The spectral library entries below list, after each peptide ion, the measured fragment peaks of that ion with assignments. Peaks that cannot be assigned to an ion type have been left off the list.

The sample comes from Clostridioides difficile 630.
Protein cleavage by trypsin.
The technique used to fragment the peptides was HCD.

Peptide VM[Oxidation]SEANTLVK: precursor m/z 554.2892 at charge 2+
129.10 / 0.21 y1-H2O
130.09 / 0.10 y1-NH3
147.11 / 0.26 y1
246.18 / 0.21 y2
247.11 / 0.13 b2
574.35 / 0.14 y5
645.39 / 0.19 y6
861.46 / 1.00 y8
944.50 / 0.15 y9-CH4SO
945.51 / 0.17 y9-CH4SO+i
Confidence: almost certain

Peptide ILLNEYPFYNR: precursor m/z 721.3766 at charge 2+
120.08 / 0.05 F immonium
136.08 / 0.34 Y immonium
199.18 / 0.61 a2
227.18 / 0.74 b2
228.13 / 0.17 internal LN
244.09 / 0.07 internal NE
357.18 / 0.18 internal LNE
407.15 / 0.07 internal NEY
599.29 / 0.06 y4
679.32 / 0.11 y5-NH3
696.35 / 1.00 y5
859.41 / 0.56 y6
971.43 / 0.06 y7-NH3
988.44 / 0.18 y7
1102.50 / 0.62 y8
1198.57 / 0.06 y9-NH3
1215.58 / 0.50 y9
Confidence: almost certain

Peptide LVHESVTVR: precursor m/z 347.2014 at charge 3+
102.06 / 0.07 E immonium
110.07 / 0.46 H immonium
112.09 / 0.04 R-NH3 immonium
158.09 / 0.09 y1-NH3
173.13 / 0.22 internal VT-CO
175.12 / 0.53 y1
185.16 / 0.11 a2
188.12 / 0.02 y3^2
201.12 / 0.10 internal VT
209.14 / 0.09 internal VH-CO
237.13 / 0.34 internal VH
239.11 / 0.06 internal HE-CO
249.10 / 0.02 internal HE-H2O
257.16 / 0.06 y2-NH3
267.11 / 0.21 internal HE
274.19 / 0.37 y2
332.21 / 0.07 b3-H2O
336.13 / 0.10 internal HES-H2O
350.22 / 0.18 b3
354.14 / 0.09 internal HES
357.22 / 0.02 y3-H2O
358.21 / 0.06 y3-NH3
366.18 / 0.09 internal VHE
375.24 / 1.00 y3
405.22 / 0.09 y7-H2O^2
414.22 / 0.41 y7^2
453.21 / 0.07 internal VHES
463.76 / 0.08 y8^2
474.31 / 0.11 y4
479.26 / 0.09 b4
538.30 / 0.05 a5
543.32 / 0.05 y5-H2O
561.34 / 0.24 y5
566.29 / 0.20 b5
647.35 / 0.04 b6-H2O
672.37 / 0.12 y6-H2O
690.38 / 0.47 y6
Confidence: almost certain

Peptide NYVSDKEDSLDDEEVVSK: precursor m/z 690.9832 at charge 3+
129.10 / 0.58 y1-H2O
130.09 / 0.25 y1-NH3
136.08 / 0.79 Y immonium
147.11 / 0.38 y1
234.14 / 0.42 y2
250.12 / 1.00 a2
278.11 / 0.33 b2
333.21 / 0.24 y3
377.18 / 0.12 b3
805.39 / 0.23 y7
847.89 / 0.22 y15^2
897.42 / 0.31 y16^2
920.41 / 0.39 y8
1120.53 / 0.10 y10
Confidence: almost certain